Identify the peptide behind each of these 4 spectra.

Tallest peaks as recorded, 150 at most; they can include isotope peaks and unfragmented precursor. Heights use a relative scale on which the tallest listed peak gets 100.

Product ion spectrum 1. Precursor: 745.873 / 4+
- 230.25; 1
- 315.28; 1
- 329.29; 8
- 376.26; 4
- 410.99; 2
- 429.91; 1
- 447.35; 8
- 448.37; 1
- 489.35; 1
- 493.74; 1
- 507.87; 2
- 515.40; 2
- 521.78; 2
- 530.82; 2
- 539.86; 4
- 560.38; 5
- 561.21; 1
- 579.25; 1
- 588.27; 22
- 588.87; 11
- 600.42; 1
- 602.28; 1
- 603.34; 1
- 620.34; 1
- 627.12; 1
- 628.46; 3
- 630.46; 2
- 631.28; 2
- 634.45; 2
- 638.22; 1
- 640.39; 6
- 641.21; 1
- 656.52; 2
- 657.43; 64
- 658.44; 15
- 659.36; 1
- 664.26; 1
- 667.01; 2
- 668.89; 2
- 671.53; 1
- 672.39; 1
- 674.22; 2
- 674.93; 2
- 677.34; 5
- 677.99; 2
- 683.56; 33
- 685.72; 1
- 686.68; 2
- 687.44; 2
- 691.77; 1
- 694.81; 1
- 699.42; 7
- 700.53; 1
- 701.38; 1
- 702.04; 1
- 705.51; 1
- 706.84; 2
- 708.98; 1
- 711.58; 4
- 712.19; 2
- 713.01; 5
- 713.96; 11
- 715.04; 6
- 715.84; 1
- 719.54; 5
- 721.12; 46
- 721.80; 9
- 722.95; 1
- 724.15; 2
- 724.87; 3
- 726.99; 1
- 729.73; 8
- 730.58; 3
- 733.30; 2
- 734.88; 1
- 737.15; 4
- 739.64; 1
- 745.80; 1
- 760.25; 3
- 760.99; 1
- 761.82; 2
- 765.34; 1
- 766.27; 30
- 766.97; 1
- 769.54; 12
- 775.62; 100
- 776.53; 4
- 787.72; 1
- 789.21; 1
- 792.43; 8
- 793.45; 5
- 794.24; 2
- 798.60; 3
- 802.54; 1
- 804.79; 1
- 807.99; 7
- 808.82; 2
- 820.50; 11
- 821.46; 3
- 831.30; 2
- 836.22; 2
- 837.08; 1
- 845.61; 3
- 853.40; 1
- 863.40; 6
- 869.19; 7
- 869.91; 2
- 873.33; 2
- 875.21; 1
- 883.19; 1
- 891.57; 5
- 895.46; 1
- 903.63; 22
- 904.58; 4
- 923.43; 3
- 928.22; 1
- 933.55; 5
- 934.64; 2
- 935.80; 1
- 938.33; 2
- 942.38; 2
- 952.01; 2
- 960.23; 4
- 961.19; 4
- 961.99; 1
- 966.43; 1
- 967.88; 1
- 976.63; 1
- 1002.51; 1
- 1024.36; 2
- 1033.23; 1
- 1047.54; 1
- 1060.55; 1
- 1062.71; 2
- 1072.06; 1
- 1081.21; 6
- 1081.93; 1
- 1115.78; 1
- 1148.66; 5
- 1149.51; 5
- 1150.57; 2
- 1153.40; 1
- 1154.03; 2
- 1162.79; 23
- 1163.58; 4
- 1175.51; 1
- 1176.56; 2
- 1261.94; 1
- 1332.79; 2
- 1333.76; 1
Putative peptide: [TMT6plex]-EWGYASHN[Deamidated]GPEHWHELYPIAK[TMT6plex]
Estimated confidence: 98%
Modifications: a TMT 6/10/11-plex tag on the N-terminus, deamidation on N8 and a TMT 6/10/11-plex tag on K21
Bond coverage: 12 of 20
Source protein: Carbonic anhydrase 3 (Ca3, P14141)
Neutral mass: 2979.463 Da
Fragment ions: y1 at 376.26 | y2 at 447.35 | y3 at 560.38 | y4 at 657.43 | y4++ at 329.29 | y5 at 820.50 | y6 at 933.55 | y7 at 1062.71 | y13++ at 903.63 | b6 at 923.43 | b8++ at 588.27 | b11++ at 729.73 | b12++ at 798.60 | b13++ at 891.57 | b15+++ at 683.56 | b16++ at 1081.21 | b17++ at 1162.79 | b17+++ at 775.62 | b17-H2O+++ at 769.54 | b16+++ or b11-H2O++ at 721.12 | y2 M+1 at 448.37 | y3 M+1 at 561.21 | y4 M+1 at 658.44 | y5 M+1 at 821.46 | y6 M+1 at 934.64

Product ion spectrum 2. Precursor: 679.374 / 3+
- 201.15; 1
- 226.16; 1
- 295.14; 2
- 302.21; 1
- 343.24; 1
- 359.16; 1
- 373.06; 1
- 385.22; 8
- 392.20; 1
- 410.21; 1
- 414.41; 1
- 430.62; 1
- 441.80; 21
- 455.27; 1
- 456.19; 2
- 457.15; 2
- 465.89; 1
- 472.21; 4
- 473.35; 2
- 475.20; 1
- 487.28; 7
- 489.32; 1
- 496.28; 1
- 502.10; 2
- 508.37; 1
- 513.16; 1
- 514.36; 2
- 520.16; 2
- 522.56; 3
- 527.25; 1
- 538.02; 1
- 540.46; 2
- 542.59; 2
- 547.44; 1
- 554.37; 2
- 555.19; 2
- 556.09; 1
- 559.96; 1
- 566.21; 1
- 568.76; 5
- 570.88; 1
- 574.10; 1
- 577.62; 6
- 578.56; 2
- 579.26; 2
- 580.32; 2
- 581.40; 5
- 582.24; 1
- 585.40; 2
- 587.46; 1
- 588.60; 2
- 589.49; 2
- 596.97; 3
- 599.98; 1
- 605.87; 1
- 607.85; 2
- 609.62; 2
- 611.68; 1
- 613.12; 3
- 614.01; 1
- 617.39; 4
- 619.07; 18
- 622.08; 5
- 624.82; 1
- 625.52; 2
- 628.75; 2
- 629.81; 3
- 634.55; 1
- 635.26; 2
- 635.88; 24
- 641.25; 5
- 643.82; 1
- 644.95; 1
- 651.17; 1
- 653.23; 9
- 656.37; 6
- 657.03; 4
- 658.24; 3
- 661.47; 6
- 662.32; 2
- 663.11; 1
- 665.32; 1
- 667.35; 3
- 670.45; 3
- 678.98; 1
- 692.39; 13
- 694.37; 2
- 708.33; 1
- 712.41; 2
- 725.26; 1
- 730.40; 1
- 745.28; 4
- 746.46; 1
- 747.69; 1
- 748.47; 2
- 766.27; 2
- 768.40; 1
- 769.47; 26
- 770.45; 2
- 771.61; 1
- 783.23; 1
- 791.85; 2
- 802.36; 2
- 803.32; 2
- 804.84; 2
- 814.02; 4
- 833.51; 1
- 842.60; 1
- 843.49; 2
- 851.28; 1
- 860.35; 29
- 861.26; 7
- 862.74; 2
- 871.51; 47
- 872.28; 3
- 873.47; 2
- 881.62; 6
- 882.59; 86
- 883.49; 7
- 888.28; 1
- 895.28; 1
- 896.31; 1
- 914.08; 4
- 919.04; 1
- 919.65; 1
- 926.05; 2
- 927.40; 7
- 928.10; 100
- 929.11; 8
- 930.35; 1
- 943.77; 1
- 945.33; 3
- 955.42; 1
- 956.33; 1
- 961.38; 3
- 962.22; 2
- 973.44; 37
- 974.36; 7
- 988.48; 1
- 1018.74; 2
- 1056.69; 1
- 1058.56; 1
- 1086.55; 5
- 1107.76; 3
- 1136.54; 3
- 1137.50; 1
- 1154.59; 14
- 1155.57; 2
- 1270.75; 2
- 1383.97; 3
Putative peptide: [TMT6plex]-ILAELLPQYLDQDLY
Estimated confidence: 99%
Modifications: a TMT 6/10/11-plex tag on the N-terminus
Bond coverage: 9 of 14
Source protein: Aldehyde dehydrogenase family 3 member A2 (Aldh3a2, P30839)
Neutral mass: 2035.100 Da
Specificity: one end was not made by the enzyme
Fragment ions: y5 at 653.23 | y9 at 1154.59 | b4 at 656.37 | b5 at 769.47 | b5++ at 385.22 | b6 at 882.59 | b6++ at 441.80 | b8 at 1107.76 | b9 at 1270.75 | b9++ at 635.88 | b10++ at 692.39 | b12++ at 814.02 | b13++ at 871.51 | b14++ at 928.10 | y5-H2O at 635.26 | y9-H2O at 1136.54 | b5 M+1 at 770.45 | b6 M+1 at 883.49 | y9-H2O M+1 at 1137.50 | y9 M+1 at 1155.57

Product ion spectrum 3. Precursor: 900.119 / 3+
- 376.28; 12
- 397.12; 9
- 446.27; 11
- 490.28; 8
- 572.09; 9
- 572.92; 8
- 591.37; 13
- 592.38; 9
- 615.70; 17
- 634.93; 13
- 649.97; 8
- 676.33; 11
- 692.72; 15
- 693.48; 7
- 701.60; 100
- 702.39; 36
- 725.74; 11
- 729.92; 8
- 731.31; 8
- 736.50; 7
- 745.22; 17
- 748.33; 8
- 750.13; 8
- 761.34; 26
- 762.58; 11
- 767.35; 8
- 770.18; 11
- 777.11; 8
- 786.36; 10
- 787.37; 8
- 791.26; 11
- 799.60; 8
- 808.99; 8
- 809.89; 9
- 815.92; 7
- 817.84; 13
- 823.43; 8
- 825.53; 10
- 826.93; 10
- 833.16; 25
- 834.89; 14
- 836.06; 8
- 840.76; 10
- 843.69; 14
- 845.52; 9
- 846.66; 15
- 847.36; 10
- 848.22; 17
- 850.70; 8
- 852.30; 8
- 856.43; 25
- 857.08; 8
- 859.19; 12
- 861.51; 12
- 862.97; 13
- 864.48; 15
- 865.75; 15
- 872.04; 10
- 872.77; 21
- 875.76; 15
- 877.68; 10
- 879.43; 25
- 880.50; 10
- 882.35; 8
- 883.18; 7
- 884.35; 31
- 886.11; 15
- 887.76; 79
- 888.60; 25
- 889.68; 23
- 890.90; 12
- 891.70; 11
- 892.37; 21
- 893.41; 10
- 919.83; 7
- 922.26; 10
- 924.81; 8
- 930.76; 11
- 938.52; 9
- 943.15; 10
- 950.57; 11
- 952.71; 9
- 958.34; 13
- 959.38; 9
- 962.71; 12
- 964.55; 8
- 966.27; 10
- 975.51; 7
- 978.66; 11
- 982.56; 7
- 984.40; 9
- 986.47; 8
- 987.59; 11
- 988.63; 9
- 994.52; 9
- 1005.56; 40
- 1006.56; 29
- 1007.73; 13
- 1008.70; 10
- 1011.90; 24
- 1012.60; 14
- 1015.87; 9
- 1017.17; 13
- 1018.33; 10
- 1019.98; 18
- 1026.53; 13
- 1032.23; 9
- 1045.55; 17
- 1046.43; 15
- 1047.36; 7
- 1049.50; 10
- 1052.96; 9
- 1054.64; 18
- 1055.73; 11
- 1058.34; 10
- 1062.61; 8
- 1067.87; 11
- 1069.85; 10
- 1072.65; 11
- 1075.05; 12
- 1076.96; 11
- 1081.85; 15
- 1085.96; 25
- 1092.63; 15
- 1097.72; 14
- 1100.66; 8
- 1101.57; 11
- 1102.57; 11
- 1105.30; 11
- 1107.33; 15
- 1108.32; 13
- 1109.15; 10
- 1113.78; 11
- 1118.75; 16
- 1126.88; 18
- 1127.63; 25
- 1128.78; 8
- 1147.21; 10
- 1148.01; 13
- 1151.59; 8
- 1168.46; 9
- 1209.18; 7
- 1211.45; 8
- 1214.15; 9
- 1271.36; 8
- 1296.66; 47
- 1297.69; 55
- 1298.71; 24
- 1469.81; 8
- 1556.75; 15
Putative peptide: [TMT6plex]-FVDGLMIHSGDPVN[Deamidated]YYVDTAVR
Estimated confidence: 90%
Modifications: a TMT 6/10/11-plex tag on the N-terminus and deamidation on N14
Bond coverage: 12 of 21
Neutral mass: 2697.335 Da
Fragment ions: y4 at 446.27 | y7 at 823.43 | y8 at 986.47 | y9 at 1101.57 | y11 at 1297.69 | y14 at 1556.75 | y15++ at 847.36 | y19++ at 1054.64 | b3 at 591.37 | b5 at 761.34 | b6 at 892.37 | b7 at 1005.56 | b11++ at 701.60 | b12++ at 750.13 | b13++ at 799.60 | b14++ at 857.08 | b15++ at 938.52 | b16++ at 1019.98 | b6 M+1 at 893.41 | b7 M+1 at 1006.56 | y11 M+1 at 1298.71

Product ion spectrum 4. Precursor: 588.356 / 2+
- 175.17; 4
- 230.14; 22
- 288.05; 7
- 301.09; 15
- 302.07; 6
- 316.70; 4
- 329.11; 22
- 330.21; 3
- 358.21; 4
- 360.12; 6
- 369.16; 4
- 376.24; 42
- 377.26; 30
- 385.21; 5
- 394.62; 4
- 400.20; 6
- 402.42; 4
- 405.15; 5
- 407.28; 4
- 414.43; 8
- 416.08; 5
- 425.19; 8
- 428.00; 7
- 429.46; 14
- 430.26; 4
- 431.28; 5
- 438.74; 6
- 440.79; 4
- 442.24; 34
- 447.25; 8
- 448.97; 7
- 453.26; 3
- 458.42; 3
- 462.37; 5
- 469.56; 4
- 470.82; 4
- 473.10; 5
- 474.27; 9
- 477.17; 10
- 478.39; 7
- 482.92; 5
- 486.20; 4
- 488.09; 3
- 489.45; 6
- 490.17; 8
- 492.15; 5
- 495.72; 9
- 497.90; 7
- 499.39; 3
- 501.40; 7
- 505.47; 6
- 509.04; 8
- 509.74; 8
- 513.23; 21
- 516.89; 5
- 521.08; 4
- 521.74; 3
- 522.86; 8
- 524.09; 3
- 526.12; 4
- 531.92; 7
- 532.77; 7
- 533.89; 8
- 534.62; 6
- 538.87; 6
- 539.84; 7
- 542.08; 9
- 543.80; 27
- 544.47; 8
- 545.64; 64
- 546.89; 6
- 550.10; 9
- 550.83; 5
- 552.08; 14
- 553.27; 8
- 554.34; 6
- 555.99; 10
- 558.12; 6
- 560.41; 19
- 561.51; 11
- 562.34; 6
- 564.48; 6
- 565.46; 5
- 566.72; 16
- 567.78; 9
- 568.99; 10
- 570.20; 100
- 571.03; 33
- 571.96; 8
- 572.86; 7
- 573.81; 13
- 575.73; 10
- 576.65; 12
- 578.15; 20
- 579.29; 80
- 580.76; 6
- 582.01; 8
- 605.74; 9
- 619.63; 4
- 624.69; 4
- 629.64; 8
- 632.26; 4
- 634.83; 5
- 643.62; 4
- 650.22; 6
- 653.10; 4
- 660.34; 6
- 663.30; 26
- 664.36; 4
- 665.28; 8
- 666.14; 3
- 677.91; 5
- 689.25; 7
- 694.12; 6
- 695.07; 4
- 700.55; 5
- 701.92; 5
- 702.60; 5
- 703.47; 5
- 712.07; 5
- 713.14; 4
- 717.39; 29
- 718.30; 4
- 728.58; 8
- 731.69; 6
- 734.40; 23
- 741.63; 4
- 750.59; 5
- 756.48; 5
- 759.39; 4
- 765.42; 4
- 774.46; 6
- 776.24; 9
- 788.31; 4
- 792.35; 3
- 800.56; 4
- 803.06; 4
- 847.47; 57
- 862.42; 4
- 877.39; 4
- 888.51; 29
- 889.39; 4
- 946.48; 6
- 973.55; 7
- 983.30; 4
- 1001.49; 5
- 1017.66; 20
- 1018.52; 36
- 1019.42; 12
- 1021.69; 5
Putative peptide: [TMT6plex]-VLAGFGNLR
Estimated confidence: 99%
Modifications: a TMT 6/10/11-plex tag on the N-terminus
Bond coverage: 8 of 8
Source protein: Eukaryotic translation initiation factor 2A (Eif2a, A0A8I6GH40)
Neutral mass: 1174.697 Da
Specificity: one end was not made by the enzyme
Fragment ions: y2 at 288.05 | y4++ at 230.14 | y6 at 663.30 | y7 at 734.40 | y8 at 847.47 | b1 at 329.11 | b2 at 442.24 | b3 at 513.23 | b4 at 570.20 | b5 at 717.39 | b6 at 774.46 | b7 at 888.51 | b8 at 1001.49 | y3-NH3 at 385.21 | precursor-H2O++ at 579.29 | b4 M+1 at 571.03 | y6 M+1 at 664.36 | b5 M+1 at 718.30 | b7 M+1 at 889.39

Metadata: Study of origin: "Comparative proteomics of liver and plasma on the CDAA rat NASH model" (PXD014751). Species: Rattus norvegicus. Liver homogenised, or plasma depleted of six abundant proteins; SDS denaturation, TCEP/iodoacetamide, acetone precipitation, trypsin/LysC digest, TMT labelling, high-pH reversed-phase fractionation into 8 fractions; nanoLC C18 75 cm, Orbitrap Fusion Lumos SPS-MS3. Sample details: strain: Han Wistar (RjHan:WI); time: 12 weeks on diet; diet: CDAA and CSAA animals mixed in one TMT plex. The protein sample was treated with trypsin for digestion. Spectra were acquired by CID fragmentation; the instrument was Orbitrap Fusion Lumos. The fragment scans are low resolution (about ±0.5 m/z).